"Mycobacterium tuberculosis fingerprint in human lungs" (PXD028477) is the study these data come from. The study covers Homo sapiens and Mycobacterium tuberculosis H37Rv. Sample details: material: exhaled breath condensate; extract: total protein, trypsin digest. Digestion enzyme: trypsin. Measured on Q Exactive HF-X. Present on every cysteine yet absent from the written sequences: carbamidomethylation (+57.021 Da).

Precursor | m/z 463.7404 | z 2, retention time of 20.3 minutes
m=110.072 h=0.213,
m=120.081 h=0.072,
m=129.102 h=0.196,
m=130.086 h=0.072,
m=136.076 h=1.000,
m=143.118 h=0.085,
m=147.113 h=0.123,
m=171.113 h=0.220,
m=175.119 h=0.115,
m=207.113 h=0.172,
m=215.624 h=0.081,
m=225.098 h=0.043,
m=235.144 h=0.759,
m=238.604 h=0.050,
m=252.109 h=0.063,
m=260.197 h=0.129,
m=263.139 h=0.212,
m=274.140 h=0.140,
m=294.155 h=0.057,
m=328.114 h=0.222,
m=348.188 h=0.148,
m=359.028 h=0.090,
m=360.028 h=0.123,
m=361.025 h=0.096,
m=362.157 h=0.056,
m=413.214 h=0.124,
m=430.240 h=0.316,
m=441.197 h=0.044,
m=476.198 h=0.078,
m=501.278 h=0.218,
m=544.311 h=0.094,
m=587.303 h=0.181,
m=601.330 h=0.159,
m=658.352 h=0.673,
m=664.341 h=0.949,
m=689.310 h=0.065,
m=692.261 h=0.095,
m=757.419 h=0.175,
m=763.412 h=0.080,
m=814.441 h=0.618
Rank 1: YVYAPTGR [0.99]
Calculated monoisotopic mass: 925.4658 Da
Precursor error: +0.5 ppm
Intensity explained: 48%
Protein: Phenolphthiocerol/phthiocerol polyketide synthase subunit E (ppsE, P9WQE1)
Species: Mycobacterium tuberculosis
Observed mass: 925.466 Da
Order not fixed by the main ion series: P5-G7
Assignments: 136.076 immonium Y, 175.119 y1, 207.113 y4-17^2, 215.624 y4^2, 235.144 a2, 263.139 b2, 413.214 y4-17, 430.240 y4, 501.278 y5, 664.341 y6, 763.412 y7
Probable co-eluting peptide: IGVGGPVGSGK (2+), giving 147.113 y1, 171.113 b2, 348.188 y4, 544.311 y6, 601.330 y7, 658.352 y8, 757.419 y9, 814.441 y10